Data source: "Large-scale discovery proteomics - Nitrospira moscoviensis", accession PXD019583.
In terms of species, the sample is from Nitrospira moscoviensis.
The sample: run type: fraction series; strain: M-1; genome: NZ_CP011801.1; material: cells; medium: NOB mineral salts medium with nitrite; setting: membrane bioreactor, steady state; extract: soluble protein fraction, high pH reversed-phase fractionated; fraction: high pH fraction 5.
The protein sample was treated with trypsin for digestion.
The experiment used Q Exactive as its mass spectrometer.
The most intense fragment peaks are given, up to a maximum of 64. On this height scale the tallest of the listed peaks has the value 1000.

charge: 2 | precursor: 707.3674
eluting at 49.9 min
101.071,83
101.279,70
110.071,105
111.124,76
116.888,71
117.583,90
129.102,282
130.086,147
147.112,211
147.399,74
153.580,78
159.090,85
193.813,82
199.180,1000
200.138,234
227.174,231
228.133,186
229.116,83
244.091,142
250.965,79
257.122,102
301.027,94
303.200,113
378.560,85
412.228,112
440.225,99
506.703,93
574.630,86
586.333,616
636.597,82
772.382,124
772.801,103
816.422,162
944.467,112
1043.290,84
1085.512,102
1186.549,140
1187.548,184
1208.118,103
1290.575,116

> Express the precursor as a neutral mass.
1412.720 Da, where the mass equals 2 times (m/z − 1.00728).

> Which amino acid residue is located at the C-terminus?
Lysine, K.

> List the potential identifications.
IIDQQTEPWGVK
Probability correct: 99%

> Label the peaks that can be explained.
101.071 immonium Q, 129.102 y1-H2O, 130.086 y1-NH3, 147.112 y1, 159.090 immonium W, 199.180 a2, 227.174 b2, 229.116 int ID, 244.091 int DQ, 257.122 int QQ, 303.200 y3, 440.225 int PWGV, 586.333 y5, 816.422 y7, 944.467 y8, 1187.548 y10

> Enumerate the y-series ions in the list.
y1, y3, y5, y7, y8 and y10.

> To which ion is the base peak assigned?
What appears at m/z 199.180 is a2, namely the first 2 residues (II), charge 1+, minus CO.